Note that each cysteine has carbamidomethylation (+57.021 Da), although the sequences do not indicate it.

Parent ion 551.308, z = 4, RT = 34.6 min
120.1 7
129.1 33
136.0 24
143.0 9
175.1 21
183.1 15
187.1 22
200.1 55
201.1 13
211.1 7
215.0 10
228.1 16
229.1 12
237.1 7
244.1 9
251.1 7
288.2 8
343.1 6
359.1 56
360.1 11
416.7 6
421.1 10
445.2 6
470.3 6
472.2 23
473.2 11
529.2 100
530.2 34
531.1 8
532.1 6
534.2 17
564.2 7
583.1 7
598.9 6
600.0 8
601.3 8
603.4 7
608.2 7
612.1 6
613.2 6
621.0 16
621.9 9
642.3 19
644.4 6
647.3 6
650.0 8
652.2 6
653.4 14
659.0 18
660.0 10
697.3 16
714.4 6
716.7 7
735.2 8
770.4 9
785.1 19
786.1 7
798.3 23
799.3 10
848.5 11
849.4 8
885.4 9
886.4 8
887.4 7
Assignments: 136.0 [imm. Y] | 175.1 [y1] | 200.1 [a2] | 211.1 [b2-NH3] | 228.1 [b2] | 288.2 [y2] | 343.1 [b3] | 359.1 [y3] | 360.1 [y3 iso1] | 472.2 [y4] | 529.2 [y5] | 530.2 [y5 iso1] | 564.2 [y10^2+] | 642.3 [y6] | 716.7 [b12^2+] | 770.4 [y7] | 785.1 [y14^2+] | 885.4 [y8]
Match: NLDYKDVLDKLDQLGIAIR (99%)
Calculated mass: 2201.2056 Da
Matched intensity: 48%
Backbone bonds with an ion: 12 of 18
Taxon: Drosophila melanogaster

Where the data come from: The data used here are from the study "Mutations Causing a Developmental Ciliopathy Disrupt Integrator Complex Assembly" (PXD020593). The study's record names Drosophila melanogaster and Homo sapiens. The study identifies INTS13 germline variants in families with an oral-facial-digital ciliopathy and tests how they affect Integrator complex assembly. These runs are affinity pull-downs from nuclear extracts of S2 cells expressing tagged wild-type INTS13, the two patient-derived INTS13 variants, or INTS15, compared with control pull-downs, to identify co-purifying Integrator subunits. Recorded for this sample: strain: S2. Proteins were cut into peptides with trypsin. Data were collected on Orbitrap Fusion. Expect fragment mass errors of up to 0.5 m/z.